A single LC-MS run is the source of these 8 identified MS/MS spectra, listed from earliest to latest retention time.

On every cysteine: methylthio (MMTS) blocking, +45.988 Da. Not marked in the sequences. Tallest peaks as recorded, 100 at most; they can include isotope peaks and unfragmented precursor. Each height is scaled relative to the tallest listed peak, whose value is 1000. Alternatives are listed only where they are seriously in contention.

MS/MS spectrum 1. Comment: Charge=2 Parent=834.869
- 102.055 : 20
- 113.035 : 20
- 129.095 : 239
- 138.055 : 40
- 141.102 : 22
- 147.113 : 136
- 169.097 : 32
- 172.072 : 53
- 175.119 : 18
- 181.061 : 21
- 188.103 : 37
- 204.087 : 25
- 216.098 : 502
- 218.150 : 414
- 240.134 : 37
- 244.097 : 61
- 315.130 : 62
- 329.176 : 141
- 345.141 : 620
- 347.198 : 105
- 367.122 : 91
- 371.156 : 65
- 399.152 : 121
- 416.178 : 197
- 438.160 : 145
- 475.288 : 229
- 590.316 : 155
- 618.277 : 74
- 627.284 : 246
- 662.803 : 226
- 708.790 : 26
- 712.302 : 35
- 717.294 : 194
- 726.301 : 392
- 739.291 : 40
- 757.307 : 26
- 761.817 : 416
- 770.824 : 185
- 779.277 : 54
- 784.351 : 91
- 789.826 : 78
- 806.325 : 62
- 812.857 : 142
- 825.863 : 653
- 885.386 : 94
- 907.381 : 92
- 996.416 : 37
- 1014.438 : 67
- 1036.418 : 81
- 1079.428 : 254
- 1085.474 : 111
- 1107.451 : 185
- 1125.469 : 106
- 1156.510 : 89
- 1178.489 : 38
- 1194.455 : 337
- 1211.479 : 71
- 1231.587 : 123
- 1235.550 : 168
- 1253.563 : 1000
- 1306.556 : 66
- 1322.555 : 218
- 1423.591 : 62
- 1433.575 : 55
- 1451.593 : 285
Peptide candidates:
* TNEAPAAEASDDKEAK and a sodium ion in place of a proton (+21.982 Da), position not fixed by the fragments | 90%
What each peak is: 102.055 is immonium E; 141.102 is int. AP-CO; 147.113 is y1; 169.097 is int. AP; 188.103 is a2; 216.098 is b2; 218.150 is y2; 240.134 is int. APA; 315.130 is int. NEA; 345.141 is b3; 399.152 is b4-NH3; 416.178 is b4; 475.288 is y4; 590.316 is y5; 618.277 is y12-H2O²⁺; 627.284 is y12²⁺; 662.803 is y13²⁺; 717.294 is b14-H2O²⁺; 726.301 is b14²⁺; 761.817 is b15²⁺; 784.351 is b8; 825.863 is precursor-H2O²⁺; 885.386 is y8; 1014.438 is y9; 1079.428 is b11; 1085.474 is y10; 1156.510 is y11; 1194.455 is b12; 1235.550 is y12-H2O; 1253.563 is y12; 1322.555 is b13; 1423.591 is a14; 1433.575 is b14-H2O; 1451.593 is b14

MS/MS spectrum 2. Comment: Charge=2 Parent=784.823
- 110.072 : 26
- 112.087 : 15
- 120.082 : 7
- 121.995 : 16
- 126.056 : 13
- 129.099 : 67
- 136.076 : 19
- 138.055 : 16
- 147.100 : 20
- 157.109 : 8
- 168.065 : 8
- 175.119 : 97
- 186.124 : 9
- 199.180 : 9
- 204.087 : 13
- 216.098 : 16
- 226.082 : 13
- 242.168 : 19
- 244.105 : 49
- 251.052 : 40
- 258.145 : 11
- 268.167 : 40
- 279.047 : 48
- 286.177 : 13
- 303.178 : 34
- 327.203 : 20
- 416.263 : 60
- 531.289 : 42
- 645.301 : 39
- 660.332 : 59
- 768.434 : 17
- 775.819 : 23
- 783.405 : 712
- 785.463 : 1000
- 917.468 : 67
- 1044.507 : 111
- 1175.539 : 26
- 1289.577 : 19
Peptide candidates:
* CENEEEKEDLQR at M+1 | 99%
PTMs: only the fixed ones; Formula: C60H98N18O27S2; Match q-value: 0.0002; From protein: Rab3 GTPase-activating protein catalytic subunit (RAB3GAP1, A0A8V0ZAZ7)
What each peak is: 112.087 is immonium R-NH3; 157.109 is y1-H2O; 175.119 is y1; 251.052 is a2; 258.145 is int. EK; 279.047 is b2; 303.178 is y2; 416.263 is y3; 531.289 is y4; 645.301 is y10²⁺; 660.332 is y5; 917.468 is y7; 1175.539 is y9

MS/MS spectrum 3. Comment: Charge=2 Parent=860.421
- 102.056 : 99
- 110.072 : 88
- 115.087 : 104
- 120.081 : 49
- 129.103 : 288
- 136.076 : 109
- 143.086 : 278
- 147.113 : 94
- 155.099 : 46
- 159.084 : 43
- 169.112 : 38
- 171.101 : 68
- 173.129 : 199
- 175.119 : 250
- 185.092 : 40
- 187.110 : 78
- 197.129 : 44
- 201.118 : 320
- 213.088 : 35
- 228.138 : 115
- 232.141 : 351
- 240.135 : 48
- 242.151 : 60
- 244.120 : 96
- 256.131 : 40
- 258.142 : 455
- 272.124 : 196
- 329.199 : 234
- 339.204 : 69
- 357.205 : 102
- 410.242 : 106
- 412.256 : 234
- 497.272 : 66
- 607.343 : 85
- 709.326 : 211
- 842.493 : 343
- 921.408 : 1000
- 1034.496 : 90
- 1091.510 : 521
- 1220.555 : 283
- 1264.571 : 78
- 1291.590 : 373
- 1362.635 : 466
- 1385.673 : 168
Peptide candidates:
* SLGVAAEGLPDQYADGR at M+1 | 99%
PTMs: none; Formula: C73H115N21O27; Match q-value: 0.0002; From protein: Glycine N-methyltransferase (GNMT, A0A8V0Z8I0)
What each peak is: 102.056 is immonium E; 136.076 is immonium Y; 173.129 is a2; 175.119 is y1; 185.092 is int. PD-CO; 213.088 is int. PD; 232.141 is y2; 240.135 is b3-H2O; 242.151 is int. VAA; 258.142 is b3; 272.124 is int. AAE; 339.204 is b4-H2O; 410.242 is b5-H2O; 709.326 is y6; 921.408 is y8; 1034.496 is y9; 1091.510 is y10; 1220.555 is y11; 1291.590 is y12; 1362.635 is y13

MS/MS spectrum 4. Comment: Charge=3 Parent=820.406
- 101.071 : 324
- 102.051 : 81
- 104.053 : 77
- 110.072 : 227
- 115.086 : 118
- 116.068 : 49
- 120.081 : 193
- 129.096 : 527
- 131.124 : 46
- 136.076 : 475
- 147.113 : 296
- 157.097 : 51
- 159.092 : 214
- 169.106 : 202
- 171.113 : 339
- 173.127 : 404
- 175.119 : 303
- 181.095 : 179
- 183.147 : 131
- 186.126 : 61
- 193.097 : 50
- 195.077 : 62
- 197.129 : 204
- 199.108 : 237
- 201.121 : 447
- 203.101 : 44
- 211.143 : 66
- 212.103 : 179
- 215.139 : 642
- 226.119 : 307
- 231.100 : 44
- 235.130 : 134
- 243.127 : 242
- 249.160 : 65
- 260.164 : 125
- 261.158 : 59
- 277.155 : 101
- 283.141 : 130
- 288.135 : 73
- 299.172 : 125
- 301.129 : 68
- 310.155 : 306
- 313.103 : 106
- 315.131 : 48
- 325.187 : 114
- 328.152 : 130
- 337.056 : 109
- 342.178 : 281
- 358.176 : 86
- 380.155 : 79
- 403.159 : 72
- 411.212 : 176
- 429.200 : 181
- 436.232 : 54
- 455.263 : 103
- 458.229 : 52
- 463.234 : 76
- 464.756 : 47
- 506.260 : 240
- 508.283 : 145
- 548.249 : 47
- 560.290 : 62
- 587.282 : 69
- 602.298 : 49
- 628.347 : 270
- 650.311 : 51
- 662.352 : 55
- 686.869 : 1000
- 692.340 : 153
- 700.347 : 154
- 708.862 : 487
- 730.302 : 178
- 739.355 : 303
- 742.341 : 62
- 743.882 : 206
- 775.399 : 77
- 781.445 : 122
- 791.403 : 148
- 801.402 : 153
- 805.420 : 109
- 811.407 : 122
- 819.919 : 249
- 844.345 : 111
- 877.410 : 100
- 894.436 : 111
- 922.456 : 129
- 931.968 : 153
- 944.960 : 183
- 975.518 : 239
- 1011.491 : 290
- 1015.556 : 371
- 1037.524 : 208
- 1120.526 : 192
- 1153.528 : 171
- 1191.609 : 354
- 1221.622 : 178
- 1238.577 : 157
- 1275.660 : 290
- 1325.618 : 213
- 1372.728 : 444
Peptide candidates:
* EIPTETWDNPPYPHGTLVTYK at M+1 | 90%
PTMs: none; Formula: C114H164N26O35; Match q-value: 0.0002; From protein: Complement factor H (CFH, A0A8V0YEL1)
What each peak is: 110.072 is immonium H; 136.076 is immonium Y; 147.113 is y1; 159.092 is immonium W; 215.139 is a2; 328.152 is int. PTE; 358.176 is int. PPY; 403.159 is int. TWD; 429.200 is int. PTET; 508.283 is y9²⁺; 686.869 is y12²⁺; 730.302 is int. PTETWD; 739.355 is y19³⁺; 743.882 is y13²⁺; 781.445 is y7; 801.402 is y14²⁺; 894.436 is y15²⁺; 944.960 is y16²⁺; 1015.556 is y9; 1275.660 is y11; 1372.728 is y12

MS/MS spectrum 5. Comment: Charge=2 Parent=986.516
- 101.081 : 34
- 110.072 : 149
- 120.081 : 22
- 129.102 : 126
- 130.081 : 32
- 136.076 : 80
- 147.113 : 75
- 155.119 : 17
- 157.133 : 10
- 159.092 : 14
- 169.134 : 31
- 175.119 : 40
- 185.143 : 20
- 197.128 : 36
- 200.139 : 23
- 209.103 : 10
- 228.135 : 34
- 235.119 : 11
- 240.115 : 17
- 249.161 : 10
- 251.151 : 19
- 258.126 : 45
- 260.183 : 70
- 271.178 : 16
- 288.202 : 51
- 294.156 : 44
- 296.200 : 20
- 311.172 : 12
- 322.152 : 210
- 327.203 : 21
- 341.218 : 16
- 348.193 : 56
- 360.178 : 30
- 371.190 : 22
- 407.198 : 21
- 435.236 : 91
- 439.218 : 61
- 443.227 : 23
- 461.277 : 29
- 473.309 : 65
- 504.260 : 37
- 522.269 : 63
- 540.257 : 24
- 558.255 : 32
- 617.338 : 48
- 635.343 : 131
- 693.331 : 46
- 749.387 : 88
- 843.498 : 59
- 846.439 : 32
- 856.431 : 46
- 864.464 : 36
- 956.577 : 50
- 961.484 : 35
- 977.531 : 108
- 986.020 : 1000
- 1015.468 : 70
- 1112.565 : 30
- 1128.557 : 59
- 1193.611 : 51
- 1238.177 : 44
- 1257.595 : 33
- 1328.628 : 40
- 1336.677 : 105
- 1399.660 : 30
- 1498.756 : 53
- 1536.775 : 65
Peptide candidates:
* KAAGDDESAGLIEQINVLK at M+1 | 90%
PTMs: none; Formula: C84H143N23O31; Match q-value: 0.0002; From protein: Microtubule-associated protein RP/EB family member 1 (MAPRE1, Q5ZLC7)
What each peak is: 129.102 is y1-H2O; 147.113 is y1; 200.139 is b2; 271.178 is b3; 311.172 is b4-NH3; 327.203 is int. INV; 443.227 is b5; 473.309 is y4; 558.255 is b6; 693.331 is b14²⁺; 843.498 is y7; 856.431 is b17²⁺; 956.577 is y8; 977.531 is precursor-NH3²⁺; 986.020 is precursor²⁺; 1015.468 is b11; 1128.557 is b12; 1257.595 is b13; 1498.756 is b15

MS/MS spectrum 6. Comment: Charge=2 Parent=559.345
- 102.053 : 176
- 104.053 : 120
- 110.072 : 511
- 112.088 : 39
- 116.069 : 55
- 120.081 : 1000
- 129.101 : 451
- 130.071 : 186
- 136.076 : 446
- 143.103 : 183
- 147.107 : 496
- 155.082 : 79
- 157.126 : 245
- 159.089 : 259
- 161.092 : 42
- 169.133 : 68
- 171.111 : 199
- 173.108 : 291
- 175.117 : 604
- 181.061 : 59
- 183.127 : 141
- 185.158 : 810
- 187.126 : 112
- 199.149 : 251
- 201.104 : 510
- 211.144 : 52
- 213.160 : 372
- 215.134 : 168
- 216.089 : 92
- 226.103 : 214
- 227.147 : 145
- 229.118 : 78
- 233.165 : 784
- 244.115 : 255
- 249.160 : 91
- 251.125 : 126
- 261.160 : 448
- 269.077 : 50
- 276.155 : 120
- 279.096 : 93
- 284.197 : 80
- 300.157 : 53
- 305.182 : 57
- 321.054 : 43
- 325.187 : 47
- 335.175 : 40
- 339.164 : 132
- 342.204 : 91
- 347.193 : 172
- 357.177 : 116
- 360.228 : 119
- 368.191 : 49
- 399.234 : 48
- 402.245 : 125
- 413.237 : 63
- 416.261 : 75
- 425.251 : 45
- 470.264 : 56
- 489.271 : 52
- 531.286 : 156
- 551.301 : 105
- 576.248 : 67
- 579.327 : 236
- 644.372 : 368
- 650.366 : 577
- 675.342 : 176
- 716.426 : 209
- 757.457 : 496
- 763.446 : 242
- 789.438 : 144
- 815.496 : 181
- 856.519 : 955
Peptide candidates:
* FIVILEQVR at M+1 | 99%
PTMs: none; Formula: C53H89N13O13; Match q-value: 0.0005
What each peak is: 112.088 is immonium R-NH3; 120.081 is immonium F; 175.117 is y1; 233.165 is a2; 261.160 is b2; 339.164 is int. EQV-H2O; 357.177 is int. EQV; 360.228 is b3; 402.245 is y3; 531.286 is y4; 644.372 is y5; 757.457 is y6; 856.519 is y7

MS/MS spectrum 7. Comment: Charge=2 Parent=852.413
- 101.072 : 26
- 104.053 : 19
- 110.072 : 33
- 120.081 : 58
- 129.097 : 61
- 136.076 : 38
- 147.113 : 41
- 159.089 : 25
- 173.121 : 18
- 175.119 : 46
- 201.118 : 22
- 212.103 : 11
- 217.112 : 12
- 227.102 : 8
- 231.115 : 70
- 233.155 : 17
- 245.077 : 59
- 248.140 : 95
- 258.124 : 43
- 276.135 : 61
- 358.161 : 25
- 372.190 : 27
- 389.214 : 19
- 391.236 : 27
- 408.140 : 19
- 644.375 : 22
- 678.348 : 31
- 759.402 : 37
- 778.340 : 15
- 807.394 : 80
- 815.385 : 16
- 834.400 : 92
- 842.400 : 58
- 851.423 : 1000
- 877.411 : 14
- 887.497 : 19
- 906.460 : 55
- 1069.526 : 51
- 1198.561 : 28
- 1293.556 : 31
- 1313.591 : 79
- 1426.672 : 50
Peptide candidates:
* QFIDEYVETADMLK at M+2 | 99%
PTMs: none; Formula: C76H116N16O26S; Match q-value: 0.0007; From protein: Phosphoinositide 3-kinase adapter protein 1 (PIK3AP1, Q9DDT2)
What each peak is: 101.072 is a1; 104.053 is immonium M; 120.081 is immonium F; 136.076 is immonium Y; 147.113 is y1; 245.077 is int. DE; 248.140 is a2; 258.124 is b2-H2O; 276.135 is b2; 358.161 is int. IDE; 372.190 is b3-NH3; 389.214 is b3; 391.236 is y3; 408.140 is int. DEY; 678.348 is y6; 778.340 is b6-H2O; 807.394 is y7; 842.400 is precursor-H2O²⁺; 877.411 is b7-H2O; 906.460 is y8; 1069.526 is y9; 1198.561 is y10; 1293.556 is b11-H2O; 1313.591 is y11; 1426.672 is y12

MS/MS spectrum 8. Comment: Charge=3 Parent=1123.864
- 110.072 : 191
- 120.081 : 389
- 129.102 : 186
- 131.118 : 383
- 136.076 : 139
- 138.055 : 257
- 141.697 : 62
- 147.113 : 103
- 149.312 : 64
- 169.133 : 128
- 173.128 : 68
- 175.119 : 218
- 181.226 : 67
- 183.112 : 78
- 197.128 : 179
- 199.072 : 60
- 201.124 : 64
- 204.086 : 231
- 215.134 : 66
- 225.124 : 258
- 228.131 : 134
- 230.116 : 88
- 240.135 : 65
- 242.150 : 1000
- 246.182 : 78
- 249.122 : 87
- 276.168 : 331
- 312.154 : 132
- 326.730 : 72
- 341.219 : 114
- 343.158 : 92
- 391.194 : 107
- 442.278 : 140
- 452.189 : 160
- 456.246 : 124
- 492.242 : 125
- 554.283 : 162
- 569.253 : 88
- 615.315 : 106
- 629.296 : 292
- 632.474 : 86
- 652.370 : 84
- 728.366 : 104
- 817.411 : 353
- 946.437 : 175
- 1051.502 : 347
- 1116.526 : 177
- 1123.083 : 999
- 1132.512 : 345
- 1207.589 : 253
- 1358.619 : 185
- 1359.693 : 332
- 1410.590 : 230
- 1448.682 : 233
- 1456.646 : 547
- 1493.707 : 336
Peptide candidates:
* LQVDPVIEDTLQVTQDYYDGESMVHTDTR at M+2 | 90%
PTMs: none; Formula: C144H223N37O54S; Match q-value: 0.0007; From protein: Zinc finger CCCH domain-containing protein 14 (ZC3H14, Q5F3Z9)
What each peak is: 110.072 is immonium H; 136.076 is immonium Y; 169.133 is int. PV-CO; 173.128 is int. VT-CO; 175.119 is y1; 183.112 is int. VT-H2O; 197.128 is int. PV; 201.124 is int. VT; 225.124 is b2-NH3; 230.116 is int. TQ; 242.150 is b2; 276.168 is y2; 312.154 is int. VDP; 341.219 is b3; 391.194 is y3; 456.246 is b4; 492.242 is y4; 554.283 is int. PVIED; 629.296 is y5; 652.370 is b6; 728.366 is y6; 946.437 is y8; 1132.512 is y10; 1358.619 is y23²⁺; 1410.590 is y12; 1456.646 is y25²⁺

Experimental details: Sample from Gallus gallus. Sample details: strain: specific-pathogen-free White Leghorn; material: spleen; time: 4 days post-infection. Digestion was done with trypsin. Instrument | Q Exactive.